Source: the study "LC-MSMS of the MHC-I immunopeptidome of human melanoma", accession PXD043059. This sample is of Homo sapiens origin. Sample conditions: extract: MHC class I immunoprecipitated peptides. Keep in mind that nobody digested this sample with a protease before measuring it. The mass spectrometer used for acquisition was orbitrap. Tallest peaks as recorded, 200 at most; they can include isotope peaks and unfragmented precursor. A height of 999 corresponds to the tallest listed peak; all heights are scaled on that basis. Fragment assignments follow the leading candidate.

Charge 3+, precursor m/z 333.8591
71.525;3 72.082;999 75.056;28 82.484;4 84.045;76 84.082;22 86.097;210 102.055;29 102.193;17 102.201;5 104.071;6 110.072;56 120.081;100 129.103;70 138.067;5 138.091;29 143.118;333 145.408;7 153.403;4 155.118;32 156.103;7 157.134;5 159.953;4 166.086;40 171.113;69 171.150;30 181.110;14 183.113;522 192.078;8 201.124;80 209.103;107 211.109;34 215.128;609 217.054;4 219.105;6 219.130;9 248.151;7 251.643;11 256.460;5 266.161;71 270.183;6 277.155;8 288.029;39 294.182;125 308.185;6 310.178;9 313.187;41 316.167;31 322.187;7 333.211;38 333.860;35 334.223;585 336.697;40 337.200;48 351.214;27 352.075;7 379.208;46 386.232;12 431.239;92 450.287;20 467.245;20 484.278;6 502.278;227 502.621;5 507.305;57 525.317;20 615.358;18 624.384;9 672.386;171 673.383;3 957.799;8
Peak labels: 166.086 [y1] | 294.182 [y2] | 431.239 [y3] | 502.278 [y4] | 251.643 [y4^2] | 615.358 [y5] | 308.185 [y5^2] | 672.386 [y6] | 336.697 [y6^2] | 386.232 [y7^2] | 277.155 [y2-NH3] | 211.109 [b2-H2O] | 310.178 [b3-H2O] | 102.055 [a1] | 201.124 [a2] | 333.860 [precursor^3] | 143.118 [internal GI-CO] | 171.113 [internal GI] | 181.110 [internal AH-CO] | 209.103 [internal AH] | 266.161 [internal HK] | 270.183 [internal VGI] | 322.187 [internal IAH] | 337.200 [internal AHK] | 379.208 [internal GIAH] | 450.287 [internal IAHK] | 72.082 [imm. V] | 84.045 [imm. E-H2O] | 84.082 [imm. K-NH3] | 86.097 [imm. L/I] | 110.072 [imm. H] | 120.081 [imm. F]
Candidate: EVVGIAHKF
Estimated probability: 99%
Not ruled out: none
Modified residues: none
Chemical formula: C47H74N12O12
Precursor mass error: +0.6 ppm
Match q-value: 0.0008
Protein match: Phytanoyl-CoA dioxygenase, peroxisomal (PHYH, O14832)